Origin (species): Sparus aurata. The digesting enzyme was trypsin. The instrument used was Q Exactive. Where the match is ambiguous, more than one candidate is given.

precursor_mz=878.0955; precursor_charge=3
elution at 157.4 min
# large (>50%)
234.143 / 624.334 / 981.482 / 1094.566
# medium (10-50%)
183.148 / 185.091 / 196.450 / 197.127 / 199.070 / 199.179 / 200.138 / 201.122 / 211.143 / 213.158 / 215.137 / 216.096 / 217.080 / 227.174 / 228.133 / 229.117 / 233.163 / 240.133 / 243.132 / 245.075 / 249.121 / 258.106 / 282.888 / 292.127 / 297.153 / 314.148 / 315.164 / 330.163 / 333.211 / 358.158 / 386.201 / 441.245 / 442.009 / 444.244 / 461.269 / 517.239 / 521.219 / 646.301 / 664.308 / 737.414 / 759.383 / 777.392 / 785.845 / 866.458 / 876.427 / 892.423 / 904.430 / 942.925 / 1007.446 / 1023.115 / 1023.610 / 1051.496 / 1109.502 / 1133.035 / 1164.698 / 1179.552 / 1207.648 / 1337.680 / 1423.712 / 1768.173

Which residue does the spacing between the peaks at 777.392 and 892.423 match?
The interval measures 115.031 and matches aspartate (D), residue mass 115.027.

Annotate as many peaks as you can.
234.143 -> y2 +SK, 333.211 -> y3 +V, 461.269 -> y4 +Q, 624.334 -> y5 +Y, 737.414 -> y6 +L, 866.458 -> y7 +E, 981.482 -> y8 +D, 1094.566 -> y9 +L, 1207.648 -> y10 +I, 1423.712 -> y12 +SE, 386.201 -> b4, 517.239 -> b5 +M, 664.308 -> b6 +F, 777.392 -> b7 +I, 892.423 -> b8 +D, 1007.446 -> b9 +D, 444.244 -> y4-NH3, 1179.552 -> y20-NH3^2, 240.133 -> b3-H2O, 646.301 -> b6-H2O, 759.383 -> b7-H2O, 199.070 -> DT-H2O internal, 199.179 -> IL-CO internal, 200.138 -> VQ-CO internal, 201.122 -> ID-CO internal, 215.137 -> EI-CO internal, 217.080 -> DT internal, 227.174 -> IL internal, 228.133 -> VQ internal, 229.117 -> ID internal, 243.132 -> EI internal, 245.075 -> DE internal, 292.127 -> YQ internal, 297.153 -> SVQ-H2O internal, 315.164 -> SVQ internal, 330.163 -> SEI internal, 358.158 -> LDE internal, 521.219 -> DELY internal

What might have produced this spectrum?
ASVQMFIDDTTSEILDELYQVSK - 99%

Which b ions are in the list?
b4, b5, b6, b7, b8 and b9.